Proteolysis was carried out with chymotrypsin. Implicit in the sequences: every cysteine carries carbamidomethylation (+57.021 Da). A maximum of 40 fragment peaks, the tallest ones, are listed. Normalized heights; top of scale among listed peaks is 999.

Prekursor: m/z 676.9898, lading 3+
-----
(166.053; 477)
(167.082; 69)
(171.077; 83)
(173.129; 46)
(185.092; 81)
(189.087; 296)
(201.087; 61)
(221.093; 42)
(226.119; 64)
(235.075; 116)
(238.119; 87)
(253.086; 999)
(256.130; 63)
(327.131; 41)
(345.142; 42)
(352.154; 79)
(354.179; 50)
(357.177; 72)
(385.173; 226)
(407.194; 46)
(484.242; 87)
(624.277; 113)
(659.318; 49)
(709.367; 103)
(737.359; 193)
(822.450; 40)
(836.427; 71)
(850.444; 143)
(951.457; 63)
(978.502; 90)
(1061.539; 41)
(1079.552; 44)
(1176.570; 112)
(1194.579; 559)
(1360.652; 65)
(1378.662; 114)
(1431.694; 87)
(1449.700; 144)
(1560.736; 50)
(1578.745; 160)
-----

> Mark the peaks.
166.053: y1, 167.082: PS-18 internal, 171.077: b3-18^2, 185.092: PS internal, 189.087: y2-64, 201.087: AE internal, 226.119: b2-18, 235.075: y2-18, 238.119: PSA-18 internal, 253.086: y2, 256.130: PSA internal, 327.131: QTD-18 internal, 345.142: QTD internal, 352.154: y3, 385.173: PSAE internal, 484.242: PSAEV internal, 624.277: b6, 709.367: a7, 737.359: b7, 822.450: a8, 850.444: b8, 978.502: b9, 1061.539: b10-18, 1079.552: b10, 1176.570: b11-18, 1194.579: b11, 1360.652: b13-18, 1378.662: b13, 1431.694: b14-18, 1449.700: b14, 1560.736: b15-18, 1578.745: b15

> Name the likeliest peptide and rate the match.
DKDGAHIIQTDPSAEVVSM[+15.9949] [very strong, 99%]